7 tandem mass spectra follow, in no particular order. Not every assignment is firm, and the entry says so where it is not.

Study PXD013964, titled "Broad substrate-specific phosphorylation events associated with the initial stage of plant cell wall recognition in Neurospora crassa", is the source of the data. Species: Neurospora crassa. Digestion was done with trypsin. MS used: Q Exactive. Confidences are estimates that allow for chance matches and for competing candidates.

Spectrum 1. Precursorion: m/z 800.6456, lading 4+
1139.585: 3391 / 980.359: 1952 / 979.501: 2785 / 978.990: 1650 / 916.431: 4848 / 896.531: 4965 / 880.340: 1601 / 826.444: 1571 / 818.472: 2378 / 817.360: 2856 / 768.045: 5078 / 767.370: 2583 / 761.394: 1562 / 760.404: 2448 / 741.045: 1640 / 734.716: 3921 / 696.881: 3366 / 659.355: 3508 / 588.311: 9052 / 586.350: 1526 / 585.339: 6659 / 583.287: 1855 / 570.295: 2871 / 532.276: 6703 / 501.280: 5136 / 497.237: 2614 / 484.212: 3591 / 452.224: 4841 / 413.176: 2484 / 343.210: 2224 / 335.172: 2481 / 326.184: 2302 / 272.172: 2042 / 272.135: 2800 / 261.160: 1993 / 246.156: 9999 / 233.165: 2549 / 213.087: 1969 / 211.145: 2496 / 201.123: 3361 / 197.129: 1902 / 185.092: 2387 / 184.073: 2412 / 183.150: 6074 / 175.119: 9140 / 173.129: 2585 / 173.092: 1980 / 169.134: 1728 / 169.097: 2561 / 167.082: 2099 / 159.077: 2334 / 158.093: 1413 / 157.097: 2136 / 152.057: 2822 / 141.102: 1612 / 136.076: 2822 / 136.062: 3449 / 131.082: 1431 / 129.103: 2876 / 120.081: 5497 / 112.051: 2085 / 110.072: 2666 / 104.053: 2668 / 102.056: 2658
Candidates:
  RDPT(ph)PAVVPSNNAVPIPSGTAT(ph)PTLPVVDR selected as M+1 (uncertain)
  RDPT(ph)PAVVPSNNAVPIPS(ph)GTATPTLPVVDR selected as M+1 (outside chance)
  RDPT(ph)PAVVPSNNAVPIPSGT(ph)ATPTLPVVDR selected as M+1 (outside chance)
  RDPT(ph)PAVVPS(ph)NNAVPIPSGTATPTLPVVDR selected as M+1 (outside chance)
The site of the modification is ambiguous.
Source protein: Enhancer of mRNA-decapping protein 3 (NCU00427, Q7RXT2)
Explained peaks, taking the likeliest candidate:
  158.093 y1-NH3
  175.119 y1
  272.135 b2
  413.176 int(PSNN)
  452.224 b4-H3PO4
  484.212 int(PSNNA)
  583.287 int(PSNNAV)
  585.339 y5
  696.881 y14-H3PO4^2
  817.360 b7
  896.531 y8
  916.431 b8

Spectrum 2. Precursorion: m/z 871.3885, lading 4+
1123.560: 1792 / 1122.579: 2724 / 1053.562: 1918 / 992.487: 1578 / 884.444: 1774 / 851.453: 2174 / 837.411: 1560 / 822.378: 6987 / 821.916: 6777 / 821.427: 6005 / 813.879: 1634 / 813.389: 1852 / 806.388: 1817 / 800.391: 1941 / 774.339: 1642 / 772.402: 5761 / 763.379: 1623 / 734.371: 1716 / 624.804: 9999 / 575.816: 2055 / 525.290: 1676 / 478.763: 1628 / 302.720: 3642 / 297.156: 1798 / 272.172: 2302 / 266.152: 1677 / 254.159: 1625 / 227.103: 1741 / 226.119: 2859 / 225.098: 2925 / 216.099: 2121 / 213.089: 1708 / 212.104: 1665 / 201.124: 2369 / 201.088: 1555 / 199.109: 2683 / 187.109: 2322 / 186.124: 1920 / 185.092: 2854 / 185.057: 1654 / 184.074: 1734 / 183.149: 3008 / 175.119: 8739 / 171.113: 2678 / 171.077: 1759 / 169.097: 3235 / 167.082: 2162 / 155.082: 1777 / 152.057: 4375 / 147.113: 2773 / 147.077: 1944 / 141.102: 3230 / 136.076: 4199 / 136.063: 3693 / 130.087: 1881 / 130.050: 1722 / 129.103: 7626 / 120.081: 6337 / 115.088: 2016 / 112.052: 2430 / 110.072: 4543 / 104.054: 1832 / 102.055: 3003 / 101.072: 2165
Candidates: not identified

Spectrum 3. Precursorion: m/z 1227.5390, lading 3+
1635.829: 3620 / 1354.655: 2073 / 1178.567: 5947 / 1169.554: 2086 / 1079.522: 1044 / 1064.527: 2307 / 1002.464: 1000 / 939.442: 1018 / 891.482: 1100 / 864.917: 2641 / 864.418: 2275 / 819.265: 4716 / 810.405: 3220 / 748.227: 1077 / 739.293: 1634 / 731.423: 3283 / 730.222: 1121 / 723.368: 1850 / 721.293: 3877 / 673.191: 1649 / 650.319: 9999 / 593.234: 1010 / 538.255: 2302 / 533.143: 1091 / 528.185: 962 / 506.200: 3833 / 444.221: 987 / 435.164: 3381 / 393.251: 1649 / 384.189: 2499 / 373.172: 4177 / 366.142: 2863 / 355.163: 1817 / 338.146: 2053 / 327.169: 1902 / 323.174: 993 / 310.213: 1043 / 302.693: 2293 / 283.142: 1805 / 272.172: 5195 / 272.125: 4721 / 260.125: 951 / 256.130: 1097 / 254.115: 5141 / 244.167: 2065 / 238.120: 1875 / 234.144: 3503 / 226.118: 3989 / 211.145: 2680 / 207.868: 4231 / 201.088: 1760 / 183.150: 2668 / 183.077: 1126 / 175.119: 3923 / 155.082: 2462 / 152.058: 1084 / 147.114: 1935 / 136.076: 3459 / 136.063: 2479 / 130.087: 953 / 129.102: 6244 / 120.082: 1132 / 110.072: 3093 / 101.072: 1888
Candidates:
  GGSSYQSQAGQSFNAPGTQPGAGPSAS(ph)DDLKPFGDSK selected as M+2 (uncertain)
  GGSSYQSQAGQSFNAPGTQPGAGPS(ph)ASDDLKPFGDSK selected as M+2 (outside chance)
The site of the modification is ambiguous.
Explained peaks, taking the likeliest candidate:
  101.072 imm. Q
  120.082 imm. F
  129.102 y1-H2O
  130.087 y1-NH3
  136.076 imm. Y
  147.114 y1
  234.144 y2
  650.319 y6
  864.418 y18-H3PO4^2
  864.917 y18-H3PO4^2 13C
  891.482 y8

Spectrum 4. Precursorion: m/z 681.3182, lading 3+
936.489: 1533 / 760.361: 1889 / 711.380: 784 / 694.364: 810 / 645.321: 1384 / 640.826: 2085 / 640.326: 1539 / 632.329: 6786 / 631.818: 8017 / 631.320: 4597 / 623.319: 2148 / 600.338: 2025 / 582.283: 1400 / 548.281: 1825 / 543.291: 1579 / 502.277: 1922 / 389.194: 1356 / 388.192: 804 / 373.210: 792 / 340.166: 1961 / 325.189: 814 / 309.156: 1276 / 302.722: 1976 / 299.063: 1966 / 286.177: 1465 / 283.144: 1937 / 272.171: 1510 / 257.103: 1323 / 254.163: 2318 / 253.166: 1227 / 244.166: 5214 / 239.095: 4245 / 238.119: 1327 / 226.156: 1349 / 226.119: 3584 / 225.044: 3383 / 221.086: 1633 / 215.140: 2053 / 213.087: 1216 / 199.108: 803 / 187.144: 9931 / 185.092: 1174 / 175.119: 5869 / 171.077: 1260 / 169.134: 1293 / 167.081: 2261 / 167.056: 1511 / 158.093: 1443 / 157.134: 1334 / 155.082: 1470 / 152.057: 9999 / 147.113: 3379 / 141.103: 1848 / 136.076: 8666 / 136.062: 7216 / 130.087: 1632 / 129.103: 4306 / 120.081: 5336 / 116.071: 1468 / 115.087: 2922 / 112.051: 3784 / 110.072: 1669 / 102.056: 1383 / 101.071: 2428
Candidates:
  TLDGRPAPQYAQS(ph)SSSAPK selected as M+1 (outside chance)
  TLDGRPAPQYAQSS(ph)SSAPK selected as M+1 (outside chance)
  TLDGRPAPQYAQSSS(ph)SAPK selected as M+1 (outside chance)
  TLDGRPAPQY(ph)AQSSSSAPK selected as M+1 (outside chance)
The site of the modification is ambiguous.
Explained peaks, taking the likeliest candidate:
  101.071 imm. Q
  129.103 y1-H2O
  130.087 y1-NH3
  136.076 imm. Y
  147.113 y1
  187.144 a2
  215.140 b2
  226.156 y2-H2O
  244.166 y2
  543.291 b5
  623.319 b6-NH3
  640.826 b12-H2O^2
  645.321 y7-H3PO4
  711.380 b7
  936.489 b9

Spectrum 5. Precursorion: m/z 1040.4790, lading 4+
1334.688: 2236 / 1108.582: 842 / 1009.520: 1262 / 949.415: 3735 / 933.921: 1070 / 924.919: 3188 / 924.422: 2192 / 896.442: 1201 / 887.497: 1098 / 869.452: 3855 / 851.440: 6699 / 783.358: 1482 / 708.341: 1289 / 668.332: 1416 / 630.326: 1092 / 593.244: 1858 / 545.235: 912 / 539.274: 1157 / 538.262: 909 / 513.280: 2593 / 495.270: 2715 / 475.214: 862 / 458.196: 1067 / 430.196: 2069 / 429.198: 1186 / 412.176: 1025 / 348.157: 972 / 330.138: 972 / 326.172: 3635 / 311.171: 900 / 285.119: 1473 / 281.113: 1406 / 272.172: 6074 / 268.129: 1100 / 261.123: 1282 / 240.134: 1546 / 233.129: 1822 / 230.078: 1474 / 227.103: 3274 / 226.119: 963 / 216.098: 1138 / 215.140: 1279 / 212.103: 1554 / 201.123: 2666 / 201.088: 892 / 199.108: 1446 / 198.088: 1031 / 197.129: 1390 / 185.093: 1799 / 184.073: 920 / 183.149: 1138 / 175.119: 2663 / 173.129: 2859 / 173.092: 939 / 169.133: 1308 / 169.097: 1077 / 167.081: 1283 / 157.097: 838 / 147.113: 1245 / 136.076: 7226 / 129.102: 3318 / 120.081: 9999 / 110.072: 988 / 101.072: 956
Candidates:
  SLNDLDGGIGGFGFTGQHNPIAYNSPYSQSIPSTAPGS(ph)PR selected as M+2 (uncertain)
  SLNDLDGGIGGFGFTGQHNPIAYN(deam)SPYSQSIPST(ph)APGSPR selected as M+1 (outside chance)
Explained peaks, taking the likeliest candidate:
  101.072 imm. Q
  110.072 imm. H
  120.081 imm. F
  136.076 imm. Y
  157.097 int(SP-CO)
  167.081 int(SP-H2O)
  169.097 int(AP)
  173.092 int(TA)
  173.129 a2
  175.119 y1
  185.093 int(SP)
  198.088 int(SQ-H2O)
  201.123 b2
  212.103 int(NP)
  216.098 int(SQ)
  226.119 int(APG)
  230.078 int(ND)
  233.129 int(PY-CO)
  261.123 int(PY)
  272.172 y2
  348.157 int(SPY)
  430.196 b4
  475.214 y9^2
  495.270 y5-H3PO4
  593.244 y5
  851.440 y9-H3PO4
  949.415 y9

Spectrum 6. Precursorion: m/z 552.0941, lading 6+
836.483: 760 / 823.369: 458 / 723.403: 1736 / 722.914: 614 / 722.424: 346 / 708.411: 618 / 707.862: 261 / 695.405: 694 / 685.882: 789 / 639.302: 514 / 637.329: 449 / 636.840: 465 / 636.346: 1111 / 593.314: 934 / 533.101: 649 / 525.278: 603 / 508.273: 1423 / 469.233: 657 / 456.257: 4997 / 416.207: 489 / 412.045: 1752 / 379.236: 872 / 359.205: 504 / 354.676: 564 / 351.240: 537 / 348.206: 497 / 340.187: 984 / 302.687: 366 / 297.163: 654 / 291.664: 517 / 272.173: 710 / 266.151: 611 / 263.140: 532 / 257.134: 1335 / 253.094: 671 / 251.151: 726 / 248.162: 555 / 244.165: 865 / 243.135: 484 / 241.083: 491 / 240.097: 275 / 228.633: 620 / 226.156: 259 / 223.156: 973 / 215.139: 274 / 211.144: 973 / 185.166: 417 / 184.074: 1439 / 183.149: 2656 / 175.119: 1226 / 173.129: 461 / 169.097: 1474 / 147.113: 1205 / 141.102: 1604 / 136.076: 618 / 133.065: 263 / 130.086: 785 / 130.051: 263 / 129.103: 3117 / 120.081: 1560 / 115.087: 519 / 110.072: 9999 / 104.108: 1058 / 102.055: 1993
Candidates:
  PAPIEEGSNT(ph)PGRQSPGHHIELVDDHPSPR selected as M+1 (uncertain)
  PAPIEEGSNTPGRQS(ph)PGHHIELVDDHPSPR selected as M+1 (outside chance)
  PAPIEEGS(ph)NTPGRQSPGHHIELVDDHPSPR selected as M+1 (outside chance)
The site of the modification is ambiguous.
Source protein: Protein phosphatase PP1 regulatory subunit sds22 (NCU08385, Q7SD66)
Explained peaks, taking the likeliest candidate:
  102.055 imm. E
  110.072 imm. H
  141.102 a2
  169.097 b2
  175.119 y1
  183.149 int(PI-CO)
  211.144 int(PI)
  215.139 int(IE-CO)
  223.156 int(HI-CO)
  228.633 y4^2
  243.135 int(IE)
  251.151 int(HI)
  253.094 int(DH)
  266.151 b3
  272.173 y2
  297.163 y5^2
  340.187 int(PIE)
  351.240 a4
  354.676 y6^2
  359.205 y3
  379.236 b4
  456.257 y4
  469.233 int(PIEE)
  508.273 b5
  593.314 y5
  637.329 b6
  707.862 y12^2
  823.369 y7

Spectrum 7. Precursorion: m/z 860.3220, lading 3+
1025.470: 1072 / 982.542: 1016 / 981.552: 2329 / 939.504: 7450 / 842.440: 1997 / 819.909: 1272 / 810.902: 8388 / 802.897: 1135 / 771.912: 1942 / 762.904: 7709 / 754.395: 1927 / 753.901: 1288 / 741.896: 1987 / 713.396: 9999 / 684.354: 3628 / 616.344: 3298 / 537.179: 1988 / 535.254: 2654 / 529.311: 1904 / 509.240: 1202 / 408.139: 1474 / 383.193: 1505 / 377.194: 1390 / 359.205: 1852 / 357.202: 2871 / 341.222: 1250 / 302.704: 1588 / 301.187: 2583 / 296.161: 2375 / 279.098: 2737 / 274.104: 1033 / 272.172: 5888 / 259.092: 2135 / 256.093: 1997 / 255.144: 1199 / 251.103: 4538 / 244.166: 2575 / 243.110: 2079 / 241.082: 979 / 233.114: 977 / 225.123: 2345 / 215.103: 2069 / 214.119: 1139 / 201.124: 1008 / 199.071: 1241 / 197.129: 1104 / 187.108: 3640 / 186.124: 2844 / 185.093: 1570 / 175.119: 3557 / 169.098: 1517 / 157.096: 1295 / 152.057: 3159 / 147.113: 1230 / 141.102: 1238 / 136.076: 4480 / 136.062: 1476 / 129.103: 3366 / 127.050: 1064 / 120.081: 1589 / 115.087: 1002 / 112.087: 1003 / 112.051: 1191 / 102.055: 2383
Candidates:
  GSEYDGS(ph)EYGSES(ph)DLEPSGLSPR selected as M+1 (outside chance)
  GSEYDGSEYGS(ph)ES(ph)DLEPSGLSPR selected as M+1 (outside chance)
  GSEYDGS(ph)EYGS(ph)ESDLEPSGLSPR selected as M+1 (outside chance)
  GSEYDGSEY(ph)GSES(ph)DLEPSGLSPR selected as M+1 (outside chance)
The site of the modification is ambiguous.
Explained peaks, taking the likeliest candidate:
  102.055 imm. E
  112.087 imm. R-NH3
  127.050 b2-H2O
  136.076 imm. Y
  175.119 y1
  255.144 y2-NH3
  256.093 b3-H2O
  272.172 y2
  274.104 b3
  357.202 y7^2
  359.205 y3
  408.139 int(EYD)
  529.311 y5
  616.344 y6
  713.396 y7
  842.440 y8